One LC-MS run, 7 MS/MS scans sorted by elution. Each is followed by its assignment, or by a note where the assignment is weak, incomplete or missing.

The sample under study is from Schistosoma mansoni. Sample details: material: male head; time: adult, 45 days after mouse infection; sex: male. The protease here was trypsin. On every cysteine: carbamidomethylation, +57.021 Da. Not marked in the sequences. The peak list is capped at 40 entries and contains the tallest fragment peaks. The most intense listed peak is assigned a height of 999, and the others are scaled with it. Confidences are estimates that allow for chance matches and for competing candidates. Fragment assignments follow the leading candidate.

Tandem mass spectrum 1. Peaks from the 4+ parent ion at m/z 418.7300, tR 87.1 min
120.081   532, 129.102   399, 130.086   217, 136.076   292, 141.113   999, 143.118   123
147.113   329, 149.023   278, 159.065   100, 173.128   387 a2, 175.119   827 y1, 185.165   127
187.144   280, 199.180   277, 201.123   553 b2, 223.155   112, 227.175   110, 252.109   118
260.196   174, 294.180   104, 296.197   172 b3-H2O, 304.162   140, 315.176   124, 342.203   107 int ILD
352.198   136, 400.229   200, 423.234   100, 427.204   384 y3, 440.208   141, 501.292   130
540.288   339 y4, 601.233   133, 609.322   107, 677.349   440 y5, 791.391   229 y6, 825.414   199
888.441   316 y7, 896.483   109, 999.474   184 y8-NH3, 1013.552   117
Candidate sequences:
#1 LSILDIQPNHIHDR selected as M+1 | 0.99

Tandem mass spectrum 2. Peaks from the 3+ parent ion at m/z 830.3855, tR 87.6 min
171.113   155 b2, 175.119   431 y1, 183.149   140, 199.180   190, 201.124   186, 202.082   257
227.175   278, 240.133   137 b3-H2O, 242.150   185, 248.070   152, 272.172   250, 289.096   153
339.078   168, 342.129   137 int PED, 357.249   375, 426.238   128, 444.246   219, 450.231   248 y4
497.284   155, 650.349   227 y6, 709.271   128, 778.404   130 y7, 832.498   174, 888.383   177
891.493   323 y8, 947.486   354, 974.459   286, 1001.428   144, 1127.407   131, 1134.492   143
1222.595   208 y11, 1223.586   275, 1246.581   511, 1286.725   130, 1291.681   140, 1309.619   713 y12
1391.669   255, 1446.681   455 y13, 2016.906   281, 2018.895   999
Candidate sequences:
#1 GLSNVPEDTEHSSEDLQSISSTR selected as M+1 | 0.85
#2 GLSN[+0.9840]VPEDTEHSSEDLQSISSTR | 0.05
The extra dalton could be deamidation or an isotope peak.

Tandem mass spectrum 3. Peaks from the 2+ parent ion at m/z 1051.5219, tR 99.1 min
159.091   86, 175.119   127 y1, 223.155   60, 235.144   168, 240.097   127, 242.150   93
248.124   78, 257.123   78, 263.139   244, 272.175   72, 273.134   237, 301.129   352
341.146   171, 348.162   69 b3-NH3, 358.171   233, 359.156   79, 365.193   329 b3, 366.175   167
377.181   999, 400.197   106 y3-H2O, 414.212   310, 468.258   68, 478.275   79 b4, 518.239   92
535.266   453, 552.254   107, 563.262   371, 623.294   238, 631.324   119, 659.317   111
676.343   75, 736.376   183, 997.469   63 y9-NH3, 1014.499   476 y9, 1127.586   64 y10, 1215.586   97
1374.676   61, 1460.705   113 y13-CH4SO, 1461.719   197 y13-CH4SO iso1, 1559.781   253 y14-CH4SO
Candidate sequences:
#1 LNHIVSM[+15.9949]YIPGNNLTENR selected as M+1 | 0.80
#2 LN[+0.9840]HIVSM[+15.9949]YIPGNNLTENR | 0.10
The extra dalton could be deamidation or an isotope peak.

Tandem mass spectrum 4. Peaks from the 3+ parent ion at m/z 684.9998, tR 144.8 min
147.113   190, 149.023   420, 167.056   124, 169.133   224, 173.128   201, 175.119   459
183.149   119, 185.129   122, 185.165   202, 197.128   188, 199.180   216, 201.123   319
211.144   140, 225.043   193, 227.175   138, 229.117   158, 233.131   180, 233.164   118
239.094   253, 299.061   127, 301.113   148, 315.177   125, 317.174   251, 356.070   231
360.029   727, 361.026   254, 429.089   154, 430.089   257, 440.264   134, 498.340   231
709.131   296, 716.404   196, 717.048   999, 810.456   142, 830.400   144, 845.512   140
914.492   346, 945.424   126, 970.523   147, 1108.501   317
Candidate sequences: no reliable match

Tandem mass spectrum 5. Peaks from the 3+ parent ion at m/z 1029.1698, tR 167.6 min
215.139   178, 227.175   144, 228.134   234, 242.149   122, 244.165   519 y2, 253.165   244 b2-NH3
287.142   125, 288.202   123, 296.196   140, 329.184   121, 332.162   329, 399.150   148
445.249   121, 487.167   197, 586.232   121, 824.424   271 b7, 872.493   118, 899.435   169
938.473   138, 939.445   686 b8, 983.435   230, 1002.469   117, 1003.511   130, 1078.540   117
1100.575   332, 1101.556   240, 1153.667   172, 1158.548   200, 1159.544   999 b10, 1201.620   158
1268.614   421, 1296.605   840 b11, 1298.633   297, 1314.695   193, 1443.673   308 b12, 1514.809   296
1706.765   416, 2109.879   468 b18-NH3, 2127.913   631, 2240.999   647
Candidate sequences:
#1 IRPVNEN[+0.9840]DYGHFFNGDSYIVLNIYPK | 0.40
#2 IRPVN[+0.9840]ENDYGHFFNGDSYIVLNIYPK | 0.20
The doubt is over which residue is modified.

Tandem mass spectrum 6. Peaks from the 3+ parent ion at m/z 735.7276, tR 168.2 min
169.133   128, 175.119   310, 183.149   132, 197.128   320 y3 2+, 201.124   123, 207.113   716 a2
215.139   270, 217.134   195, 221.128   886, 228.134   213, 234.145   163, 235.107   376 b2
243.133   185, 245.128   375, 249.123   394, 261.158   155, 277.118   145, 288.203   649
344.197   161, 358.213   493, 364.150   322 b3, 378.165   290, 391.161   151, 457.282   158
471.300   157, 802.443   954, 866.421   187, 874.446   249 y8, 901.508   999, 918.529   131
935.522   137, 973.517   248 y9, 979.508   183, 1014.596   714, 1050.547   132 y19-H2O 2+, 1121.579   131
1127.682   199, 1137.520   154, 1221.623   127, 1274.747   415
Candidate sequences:
#1 SFEIVQITSQVVAGTN[+0.9840]HFVK | 0.30

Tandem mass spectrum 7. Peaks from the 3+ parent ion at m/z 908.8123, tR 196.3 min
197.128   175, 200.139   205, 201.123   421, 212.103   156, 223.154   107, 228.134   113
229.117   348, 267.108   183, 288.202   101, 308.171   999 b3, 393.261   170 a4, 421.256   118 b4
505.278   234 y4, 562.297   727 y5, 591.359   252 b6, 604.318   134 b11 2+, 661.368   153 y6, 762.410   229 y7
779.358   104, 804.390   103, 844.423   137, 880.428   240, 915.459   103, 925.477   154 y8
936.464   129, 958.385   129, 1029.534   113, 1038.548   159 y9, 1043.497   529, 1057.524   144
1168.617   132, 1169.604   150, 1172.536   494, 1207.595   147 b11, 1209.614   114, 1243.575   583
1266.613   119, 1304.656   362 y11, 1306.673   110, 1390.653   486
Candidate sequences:
#1 LGHLGLICVEDLVHEIYTVGPNFK selected as M+1 | 0.90